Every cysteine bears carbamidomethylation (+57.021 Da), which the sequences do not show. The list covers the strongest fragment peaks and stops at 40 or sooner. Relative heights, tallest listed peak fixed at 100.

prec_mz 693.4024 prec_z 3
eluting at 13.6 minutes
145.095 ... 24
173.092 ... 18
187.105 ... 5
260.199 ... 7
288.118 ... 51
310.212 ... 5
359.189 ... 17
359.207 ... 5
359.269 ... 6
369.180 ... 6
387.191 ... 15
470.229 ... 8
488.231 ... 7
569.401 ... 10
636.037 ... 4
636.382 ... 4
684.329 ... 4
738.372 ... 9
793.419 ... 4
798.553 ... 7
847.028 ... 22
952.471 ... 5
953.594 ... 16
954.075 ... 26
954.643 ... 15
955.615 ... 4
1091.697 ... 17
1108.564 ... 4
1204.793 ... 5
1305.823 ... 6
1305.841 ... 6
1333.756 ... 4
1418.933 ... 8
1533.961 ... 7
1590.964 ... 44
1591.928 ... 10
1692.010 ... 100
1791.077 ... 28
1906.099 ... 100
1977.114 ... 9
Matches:
1. TADVTGDLTLHGVTKPIVIK, probability 99%
Formula: C93H160N24O29
Calculated monoisotopic mass: 2077.1783 Da
Intensity explained: 78%
Observed mass: 2077.185 Da
Fragment assignments:
145.095  a2
173.092  b2
260.199  y2
288.118  b3
310.212  int(PIV)
359.269  y3
369.180  b4-H2O
387.191  b4
470.229  b5-H2O
488.231  b5
569.401  y5
636.037  y18+++
798.553  y7
954.643  y9
1091.697  y10
1204.793  y11
1305.823  y12
1418.933  y13
1533.961  y14
1590.964  y15
1692.010  y16
1791.077  y17
1906.099  y18
1977.114  y19

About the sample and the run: Biological source: Pseudomonas syringae. Protease used: trypsin. The measurements were made on TripleTOF 5600.